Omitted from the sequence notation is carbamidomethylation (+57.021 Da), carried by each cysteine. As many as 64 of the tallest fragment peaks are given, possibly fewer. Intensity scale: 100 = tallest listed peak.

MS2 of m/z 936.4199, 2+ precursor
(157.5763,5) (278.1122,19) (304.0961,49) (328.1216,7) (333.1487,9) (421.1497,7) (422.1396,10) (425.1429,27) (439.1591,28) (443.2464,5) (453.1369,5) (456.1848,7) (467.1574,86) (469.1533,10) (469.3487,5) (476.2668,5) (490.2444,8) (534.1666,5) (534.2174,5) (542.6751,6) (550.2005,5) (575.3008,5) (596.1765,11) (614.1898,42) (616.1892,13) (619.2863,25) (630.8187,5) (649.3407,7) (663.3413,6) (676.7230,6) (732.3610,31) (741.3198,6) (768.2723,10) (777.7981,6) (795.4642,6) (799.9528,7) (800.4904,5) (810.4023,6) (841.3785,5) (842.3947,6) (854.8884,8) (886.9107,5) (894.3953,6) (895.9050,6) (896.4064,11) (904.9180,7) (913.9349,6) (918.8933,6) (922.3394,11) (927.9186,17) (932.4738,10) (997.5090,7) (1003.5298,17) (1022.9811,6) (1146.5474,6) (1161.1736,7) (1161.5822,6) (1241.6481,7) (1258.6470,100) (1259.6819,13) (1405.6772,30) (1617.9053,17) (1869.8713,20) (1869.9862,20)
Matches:
- (ac)-M(ox)NYM(ox)PGTASLIEDIDK [99%]
Calculated mass: 1870.8329 Da; Share of listed intensity explained: 62%; Cleavages seen: 10 of 15; From protein: U6 snRNA-associated Sm-like protein LSm1 (LSM1, Q5E9Z8); Position in protein: 1-16; Order not fixed by the main ion series: M1-N2, S9-L10, D13-K16
Matched peaks: 1258.6470 is y12 | 467.1574 is b3 | 304.0961 is b2 | 614.1898 is b4 | 732.3610 is y6 | 1405.6772 is y13 | 439.1591 is a3 | 425.1429 is NYM(ox) internal | 619.2863 is y5 | 278.1122 is NY internal | 927.9186 is prec-NH3 2+ | 1003.5298 is y9 | 922.3394 is b8-H2O | 596.1765 is b4-H2O | 768.2723 is b6 | 932.4738 is y8 | 490.2444 is y4 | 1241.6481 is y12-NH3 | 1161.5822 is y11 | 443.2464 is SLIE internal

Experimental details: The sample material stems from Bos taurus. Conditions of this sample: strain: Holstein (donor dams); material: pooled embryos; setting: developed in vivo; time: 8-12 cell stage. Cleaved with trypsin. Recorded on timsTOF Pro.